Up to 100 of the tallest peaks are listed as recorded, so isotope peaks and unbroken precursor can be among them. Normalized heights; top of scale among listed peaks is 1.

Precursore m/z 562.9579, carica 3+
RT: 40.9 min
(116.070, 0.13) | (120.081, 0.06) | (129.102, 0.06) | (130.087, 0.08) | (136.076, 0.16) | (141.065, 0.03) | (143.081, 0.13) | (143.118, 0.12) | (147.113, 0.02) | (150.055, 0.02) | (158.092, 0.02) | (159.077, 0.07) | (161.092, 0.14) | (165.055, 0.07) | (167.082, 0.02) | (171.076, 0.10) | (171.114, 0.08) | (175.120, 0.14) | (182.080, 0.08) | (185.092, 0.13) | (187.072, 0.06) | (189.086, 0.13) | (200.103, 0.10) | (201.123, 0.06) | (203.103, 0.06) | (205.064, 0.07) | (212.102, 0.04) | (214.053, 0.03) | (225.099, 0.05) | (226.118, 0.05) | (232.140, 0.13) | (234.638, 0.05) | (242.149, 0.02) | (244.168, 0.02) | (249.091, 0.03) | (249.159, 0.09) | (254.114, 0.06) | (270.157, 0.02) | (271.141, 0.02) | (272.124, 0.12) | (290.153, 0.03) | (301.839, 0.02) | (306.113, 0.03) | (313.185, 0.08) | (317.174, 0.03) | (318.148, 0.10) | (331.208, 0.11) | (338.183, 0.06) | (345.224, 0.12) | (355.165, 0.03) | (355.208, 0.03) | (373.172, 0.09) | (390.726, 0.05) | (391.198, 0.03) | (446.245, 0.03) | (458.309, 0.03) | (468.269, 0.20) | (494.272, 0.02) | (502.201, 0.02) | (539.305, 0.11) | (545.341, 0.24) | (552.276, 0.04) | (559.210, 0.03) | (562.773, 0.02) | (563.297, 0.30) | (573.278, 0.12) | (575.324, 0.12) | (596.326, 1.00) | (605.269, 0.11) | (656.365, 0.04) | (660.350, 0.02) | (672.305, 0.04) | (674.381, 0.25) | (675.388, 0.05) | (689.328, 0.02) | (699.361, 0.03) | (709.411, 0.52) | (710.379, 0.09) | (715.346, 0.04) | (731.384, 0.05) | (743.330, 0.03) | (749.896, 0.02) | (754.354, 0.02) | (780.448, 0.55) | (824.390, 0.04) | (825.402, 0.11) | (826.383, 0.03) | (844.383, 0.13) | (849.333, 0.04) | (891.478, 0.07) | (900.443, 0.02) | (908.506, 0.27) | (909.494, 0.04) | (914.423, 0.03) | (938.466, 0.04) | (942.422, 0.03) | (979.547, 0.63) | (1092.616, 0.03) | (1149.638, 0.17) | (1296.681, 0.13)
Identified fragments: GL-28 internal 143.12, y1-17 158.09, a2 161.09, b2-18 171.08, GL internal 171.11, y1 175.12, TT-18 internal 185.09, b2 189.09, AQ internal 200.10, TT internal 203.10, M[Oxidation]G internal 205.06, y2 232.14, y4(2+) 234.64, GLA internal 242.15, TM[Oxidation] internal 249.09, y5(2+) 270.16, AQA internal 271.14, b3-18 272.12, y6-17(2+) 290.15, TM[Oxidation]G internal 306.11, LAQ internal 313.19, M[Oxidation]GL internal 318.15, y3 331.21, y7(2+) 355.21, b4-18 373.17, y8(2+) 390.73, y9-17(2+) 446.25, y4 468.27, y5 539.31, y12(2+) 575.32, y6 596.33, y14(2+) 699.36, y7 709.41, y15(2+) 749.90, y8 780.45, y9-17 891.48, y9 908.51, y10 979.55, y11 1092.62, y12 1149.64, y13 1296.68
Putative peptide: STTTM[Oxidation]GLAQALGAHVGR
Confidence: confident, 99%
Runners-up: nothing close
Modified residues: oxidation on M5
Monoisotopic mass: 1685.8519 Da
Explained intensity: 61%
Bonds covered: 15 of 16
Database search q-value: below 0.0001
Species: Sordaria macrospora
Observed mass: 1685.852 Da

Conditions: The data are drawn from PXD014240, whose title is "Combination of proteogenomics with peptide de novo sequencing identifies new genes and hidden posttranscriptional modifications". Organism(s): Sordaria macrospora. Sample conditions: strain: R19027 (wild type); genotype: wild type; genome: PRJNA391581; material: mycelium; time: 7 days; medium: BMM liquid medium; method: trypsin digestion, pH 8. Digested with trypsin.